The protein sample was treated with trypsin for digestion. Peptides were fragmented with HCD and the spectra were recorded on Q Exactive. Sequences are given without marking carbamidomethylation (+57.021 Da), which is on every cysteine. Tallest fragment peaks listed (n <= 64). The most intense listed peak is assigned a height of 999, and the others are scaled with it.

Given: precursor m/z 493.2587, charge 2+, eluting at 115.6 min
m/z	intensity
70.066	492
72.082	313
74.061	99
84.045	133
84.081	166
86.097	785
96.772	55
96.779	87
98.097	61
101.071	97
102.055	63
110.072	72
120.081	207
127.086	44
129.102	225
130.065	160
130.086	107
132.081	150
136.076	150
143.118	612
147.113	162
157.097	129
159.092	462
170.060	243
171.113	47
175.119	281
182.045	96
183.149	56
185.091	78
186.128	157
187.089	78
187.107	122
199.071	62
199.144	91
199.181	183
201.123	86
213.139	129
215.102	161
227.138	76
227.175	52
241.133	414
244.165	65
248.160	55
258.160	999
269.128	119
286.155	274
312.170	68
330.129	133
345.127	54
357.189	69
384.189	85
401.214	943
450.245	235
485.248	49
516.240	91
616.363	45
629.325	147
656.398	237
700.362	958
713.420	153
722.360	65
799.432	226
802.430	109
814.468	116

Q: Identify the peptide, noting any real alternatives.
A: WVALDPER, confident, 99%

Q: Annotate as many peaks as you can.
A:
ion	m/z
y1	175.12
y3	401.21
y4	516.24
y5	629.33
y6	700.36
y7	799.43
b2	286.16
b3	357.19
y3-NH3	384.19
a2	258.16
internal-VA-CO	143.12
internal-VA	171.11
Imm-P	70.07
Imm-V	72.08
Imm-E-H2O	84.05
Imm-L/I	86.10
Imm-E	102.06
Imm-W	159.09

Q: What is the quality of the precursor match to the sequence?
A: Theoretical m/z 493.2587; mass error 0.0 ppm.

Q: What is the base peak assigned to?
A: Ion a2 is the peak at m/z 258.160: the first 2 residues (WV), charge 1+, minus CO.